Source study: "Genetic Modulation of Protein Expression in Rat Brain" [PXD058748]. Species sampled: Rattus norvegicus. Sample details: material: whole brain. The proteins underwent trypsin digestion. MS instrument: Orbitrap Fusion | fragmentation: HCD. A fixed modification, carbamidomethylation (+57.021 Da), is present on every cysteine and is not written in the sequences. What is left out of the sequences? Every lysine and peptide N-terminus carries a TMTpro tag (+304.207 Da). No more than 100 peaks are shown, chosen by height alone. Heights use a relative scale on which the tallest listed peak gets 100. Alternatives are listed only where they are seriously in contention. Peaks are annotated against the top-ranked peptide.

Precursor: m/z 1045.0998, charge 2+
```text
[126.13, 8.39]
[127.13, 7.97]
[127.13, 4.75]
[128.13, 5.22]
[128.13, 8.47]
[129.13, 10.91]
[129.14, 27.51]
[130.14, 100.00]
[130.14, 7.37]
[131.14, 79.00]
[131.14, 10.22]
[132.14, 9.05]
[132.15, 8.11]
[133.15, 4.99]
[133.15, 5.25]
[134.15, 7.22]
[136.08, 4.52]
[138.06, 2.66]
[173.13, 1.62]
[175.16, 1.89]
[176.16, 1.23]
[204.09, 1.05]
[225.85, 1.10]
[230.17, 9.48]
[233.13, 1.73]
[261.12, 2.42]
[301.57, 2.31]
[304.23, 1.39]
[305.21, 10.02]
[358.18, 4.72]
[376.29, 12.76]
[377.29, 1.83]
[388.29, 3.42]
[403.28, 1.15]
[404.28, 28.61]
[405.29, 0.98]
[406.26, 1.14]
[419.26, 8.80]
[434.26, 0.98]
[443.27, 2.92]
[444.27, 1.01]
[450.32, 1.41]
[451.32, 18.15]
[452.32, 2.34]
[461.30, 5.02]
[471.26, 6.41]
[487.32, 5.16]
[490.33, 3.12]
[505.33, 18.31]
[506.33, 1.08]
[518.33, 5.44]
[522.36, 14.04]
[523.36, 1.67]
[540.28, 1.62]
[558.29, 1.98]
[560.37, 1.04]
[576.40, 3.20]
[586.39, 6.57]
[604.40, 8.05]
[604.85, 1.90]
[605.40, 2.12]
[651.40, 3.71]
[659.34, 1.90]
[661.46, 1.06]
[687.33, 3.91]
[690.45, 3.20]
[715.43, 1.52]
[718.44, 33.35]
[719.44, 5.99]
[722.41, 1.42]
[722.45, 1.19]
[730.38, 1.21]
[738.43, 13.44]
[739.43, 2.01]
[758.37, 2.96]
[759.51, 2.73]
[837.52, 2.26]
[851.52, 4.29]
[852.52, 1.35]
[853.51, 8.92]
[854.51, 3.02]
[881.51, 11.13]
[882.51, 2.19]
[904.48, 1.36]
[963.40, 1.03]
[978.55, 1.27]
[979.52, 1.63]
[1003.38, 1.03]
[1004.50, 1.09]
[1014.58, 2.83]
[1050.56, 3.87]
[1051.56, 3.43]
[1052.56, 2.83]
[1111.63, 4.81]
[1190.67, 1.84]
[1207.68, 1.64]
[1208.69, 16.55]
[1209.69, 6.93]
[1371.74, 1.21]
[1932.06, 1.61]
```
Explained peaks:
* 451.32 = y1 +K
* 522.36 = y2 +A
* 651.40 = y3 +E
* 738.43 = y4 +S
* 851.52 = y5 +I
* 1014.58 = y6 +Y
* 1111.63 = y7 +P
* 1208.69 = y8 +P
* 604.85 = y8^2+
* 1371.74 = y9 +Y
* 404.28 = b1 +V
* 505.33 = b2 +T
* 604.40 = b3 +V
* 718.44 = b4 +N
* 881.51 = b5 +Y
* 978.55 = b6 +P
* 1190.67 = y8-H2O
* 487.32 = b2-H2O
* 586.39 = b3-H2O
* 376.29 = a1
* 576.40 = a3
* 690.45 = a4
* 853.51 = a5
* 233.13 = internal-YP-CO
* 261.12 = internal-YP
* 358.18 = internal-YPP
* 471.26 = internal-PPYI
* 558.29 = internal-PPYIS
* 687.33 = internal-PPYISE
* 136.08 = immonium Y
* 305.21 = tag ion
* 126.13 = tag reporter
* 127.13 = tag reporter
* 127.13 = tag reporter
* 128.13 = tag reporter
* 128.13 = tag reporter
* 129.13 = tag reporter
* 129.14 = tag reporter
* 130.14 = tag reporter
* 130.14 = tag reporter
* 131.14 = tag reporter
* 131.14 = tag reporter
* 132.14 = tag reporter
* 132.15 = tag reporter
* 133.15 = tag reporter
* 133.15 = tag reporter
* 134.15 = tag reporter
* 377.29 = a1 isotope
* 405.29 = b1 isotope
* 452.32 = y1 isotope
* 506.33 = b2 isotope
* 523.36 = y2 isotope
* 605.40 = b3 isotope
* 719.44 = b4 isotope
* 739.43 = y4 isotope
* 852.52 = y5 isotope
* 854.51 = a5 isotope
* 882.51 = b5 isotope
* 1209.69 = y8 isotope
Top candidate: VTVNYPPYISEAK 0.99
Theoretical neutral mass: 2088.1752 Da
Precursor mass error: +4.7 ppm
Matched intensity: 86%
Protein match: Neurotrimin (Ntm, Q62718)
Organism: Rattus norvegicus
Measured neutral mass: 2088.185 Da
Residues whose order the peaks leave open: none